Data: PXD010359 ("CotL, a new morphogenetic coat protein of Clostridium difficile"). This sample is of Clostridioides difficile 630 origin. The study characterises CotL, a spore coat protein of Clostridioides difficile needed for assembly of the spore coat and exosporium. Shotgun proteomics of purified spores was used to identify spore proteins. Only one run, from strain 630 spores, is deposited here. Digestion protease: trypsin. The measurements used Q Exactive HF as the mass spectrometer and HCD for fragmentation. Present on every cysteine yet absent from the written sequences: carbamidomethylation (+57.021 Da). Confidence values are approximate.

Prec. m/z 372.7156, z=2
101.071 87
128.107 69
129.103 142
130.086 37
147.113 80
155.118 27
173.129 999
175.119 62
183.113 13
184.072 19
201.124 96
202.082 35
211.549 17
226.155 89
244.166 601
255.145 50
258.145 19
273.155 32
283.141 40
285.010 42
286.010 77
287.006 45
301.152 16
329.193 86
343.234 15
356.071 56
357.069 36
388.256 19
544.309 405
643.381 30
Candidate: TVGGSVPK - 99%
Theoretical neutral mass: 743.4178 Da | Error: -1.5 ppm | Share of listed intensity explained: 78% | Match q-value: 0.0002 | Measured neutral mass: 743.417 Da
What each peak is:
* 129.103 = y1-H2O
* 130.086 = y1-NH3
* 147.113 = y1
* 173.129 = a2
* 183.113 = b2-H2O
* 184.072 = internal GGS-H2O
* 201.124 = b2
* 202.082 = internal GGS
* 226.155 = y2-H2O
* 244.166 = y2
* 258.145 = b3
* 301.152 = internal VGGS
* 343.234 = y3
* 544.309 = y6
* 643.381 = y7